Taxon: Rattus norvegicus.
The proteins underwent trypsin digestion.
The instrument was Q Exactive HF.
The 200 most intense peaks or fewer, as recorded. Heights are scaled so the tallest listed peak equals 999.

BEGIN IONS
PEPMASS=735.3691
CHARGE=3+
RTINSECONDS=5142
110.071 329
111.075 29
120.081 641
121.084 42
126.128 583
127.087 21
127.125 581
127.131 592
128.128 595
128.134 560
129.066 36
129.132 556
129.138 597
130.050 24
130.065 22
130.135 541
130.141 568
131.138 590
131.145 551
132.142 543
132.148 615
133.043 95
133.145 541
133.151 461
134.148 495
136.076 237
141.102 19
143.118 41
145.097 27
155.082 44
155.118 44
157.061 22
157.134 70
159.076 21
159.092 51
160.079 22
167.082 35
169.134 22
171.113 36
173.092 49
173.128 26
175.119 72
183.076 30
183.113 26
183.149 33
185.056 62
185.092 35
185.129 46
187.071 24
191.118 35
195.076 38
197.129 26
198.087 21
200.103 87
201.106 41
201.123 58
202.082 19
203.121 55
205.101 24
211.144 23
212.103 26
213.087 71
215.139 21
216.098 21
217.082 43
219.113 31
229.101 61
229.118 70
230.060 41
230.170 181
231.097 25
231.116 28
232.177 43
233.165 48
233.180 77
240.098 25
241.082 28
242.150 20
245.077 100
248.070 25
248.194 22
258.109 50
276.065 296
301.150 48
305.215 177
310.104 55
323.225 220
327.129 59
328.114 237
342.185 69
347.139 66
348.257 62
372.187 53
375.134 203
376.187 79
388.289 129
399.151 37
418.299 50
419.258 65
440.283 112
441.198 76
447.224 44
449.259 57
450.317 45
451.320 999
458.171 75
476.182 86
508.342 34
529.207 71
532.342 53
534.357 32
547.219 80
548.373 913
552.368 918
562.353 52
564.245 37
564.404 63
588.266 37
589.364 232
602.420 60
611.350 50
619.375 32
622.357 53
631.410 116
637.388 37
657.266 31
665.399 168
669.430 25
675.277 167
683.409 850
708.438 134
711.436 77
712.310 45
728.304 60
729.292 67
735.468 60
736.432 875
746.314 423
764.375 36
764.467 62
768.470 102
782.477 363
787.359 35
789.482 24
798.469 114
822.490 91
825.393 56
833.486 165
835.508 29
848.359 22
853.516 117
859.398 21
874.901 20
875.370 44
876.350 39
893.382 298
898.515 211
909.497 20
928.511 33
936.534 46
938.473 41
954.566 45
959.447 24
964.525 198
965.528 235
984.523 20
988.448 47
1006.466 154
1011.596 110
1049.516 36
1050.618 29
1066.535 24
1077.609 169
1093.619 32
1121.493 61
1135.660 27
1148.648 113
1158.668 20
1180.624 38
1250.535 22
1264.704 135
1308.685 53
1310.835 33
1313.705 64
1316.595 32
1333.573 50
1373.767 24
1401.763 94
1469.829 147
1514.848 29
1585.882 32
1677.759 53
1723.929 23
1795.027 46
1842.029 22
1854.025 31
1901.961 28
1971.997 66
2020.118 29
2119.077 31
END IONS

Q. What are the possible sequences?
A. C[Carbamidomethyl]DVTAQAFLDETAVMTK[TMTpro]
Conf.: 99%

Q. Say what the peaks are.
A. y1 at 451.320, y2 at 552.368, y3 at 683.409, y4 at 782.477, y5 at 853.516, y6 at 954.566, b2 at 276.065, b3 at 375.134, b4 at 476.182, b5 at 547.219, b6 at 675.277, b7 at 746.314, b8 at 893.382, b9 at 1006.466, b10 at 1121.493, b11 at 1250.535, y2-H2O at 534.357, y3-H2O at 665.399, y4-H2O at 764.467, y5-H2O at 835.508, y8-H2O at 1180.624, b4-H2O at 458.171, b5-H2O at 529.207, b6-H2O at 657.266, b7-H2O at 728.304, b7-NH3 at 729.292, b8-H2O at 875.370, b8-NH3 at 876.350, b9-H2O at 988.448, b12-H2O at 1333.573, a2 at 248.070, a3 at 347.139, int(AV-CO) at 143.118, int(TA-CO) at 145.097, int(TA-H2O) at 155.082, int(AV) at 171.113, int(TA) at 173.092, int(VT-CO) at 173.128, int(VT-H2O) at 183.113, int(AF-CO) at 191.118, int(AQ) at 200.103, int(VT) at 201.123, int(VM-CO) at 203.121, int(ET-H2O) at 213.087, int(DE-CO) at 217.082, int(AF) at 219.113, int(LD) at 229.118, int(ET) at 231.097, int(VM) at 231.116, int(DE) at 245.077, int(TAQ) at 301.150, int(TAQA) at 372.187, int(FLD) at 376.187, int(AFLD) at 447.224, imm F at 120.081, imm C(cam) at 133.043, cleaved tag at 305.215, reporter ion at 126.128, reporter ion at 127.125, reporter ion at 127.131, reporter ion at 128.128, reporter ion at 128.134, reporter ion at 129.132, reporter ion at 129.138, reporter ion at 130.135, reporter ion at 130.141, reporter ion at 131.138, reporter ion at 131.145, reporter ion at 132.142, reporter ion at 132.148, reporter ion at 133.145, reporter ion at 133.151, reporter ion at 134.148, imm F+i at 121.084

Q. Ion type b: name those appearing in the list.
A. b2, b3, b4, b5, b6, b7, b8, b9, b10 and b11.